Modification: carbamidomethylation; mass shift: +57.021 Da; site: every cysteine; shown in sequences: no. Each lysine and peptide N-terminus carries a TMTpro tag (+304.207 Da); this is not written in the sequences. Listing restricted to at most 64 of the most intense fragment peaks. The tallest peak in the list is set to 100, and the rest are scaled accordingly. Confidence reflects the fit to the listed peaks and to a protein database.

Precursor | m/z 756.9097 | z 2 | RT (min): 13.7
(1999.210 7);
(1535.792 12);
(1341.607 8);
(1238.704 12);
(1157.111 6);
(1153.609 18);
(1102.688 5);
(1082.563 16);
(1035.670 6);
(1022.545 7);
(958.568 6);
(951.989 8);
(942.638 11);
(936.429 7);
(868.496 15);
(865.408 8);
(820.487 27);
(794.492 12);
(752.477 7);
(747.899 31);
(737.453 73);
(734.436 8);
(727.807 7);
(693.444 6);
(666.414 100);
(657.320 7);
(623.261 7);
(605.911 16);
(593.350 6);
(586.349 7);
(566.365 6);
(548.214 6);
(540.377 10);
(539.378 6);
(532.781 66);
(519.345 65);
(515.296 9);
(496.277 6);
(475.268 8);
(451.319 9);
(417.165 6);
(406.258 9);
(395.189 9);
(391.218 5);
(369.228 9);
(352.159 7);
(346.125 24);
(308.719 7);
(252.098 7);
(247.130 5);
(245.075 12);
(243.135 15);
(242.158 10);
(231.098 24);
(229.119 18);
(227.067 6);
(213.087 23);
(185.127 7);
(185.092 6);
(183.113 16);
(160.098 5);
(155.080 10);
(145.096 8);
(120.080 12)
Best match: TLFATEDALEV [0.99]
Molecular formula: C62[13C]7H110N12[15N]2O23
Precursor mass error: +0.3 ppm
Backbone bonds with an ion: 7 of 10
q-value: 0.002
Species: Homo sapiens
Specificity: one end was not made by the enzyme
Order taken from the database: T5-D7, E10-V11
Assignments: [(247.130, "y2"), (406.258, "b1"), (519.345, "b2"), (666.414, "b3"), (737.453, "b4"), (1082.563, "b7"), (1153.609, "b8"), (229.119, "y2-H2O"), (657.320, "y6-H2O"), (820.487, "b5-H2O"), (747.899, "prec-H2O++"), (185.127, "internal AL"), (213.087, "internal TE-H2O"), (227.067, "internal ED-H2O"), (231.098, "internal TE"), (243.135, "internal LE"), (245.075, "internal ED"), (346.125, "internal TED"), (120.080, "immonium F")]

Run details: Source species: Homo sapiens. Sample details: run type: fraction series; material: spinal cord tissue; extract: high-pH reversed-phase peptide fraction; fraction: 60. The sample was digested using trypsin. These are HCD spectra acquired on Orbitrap Astral.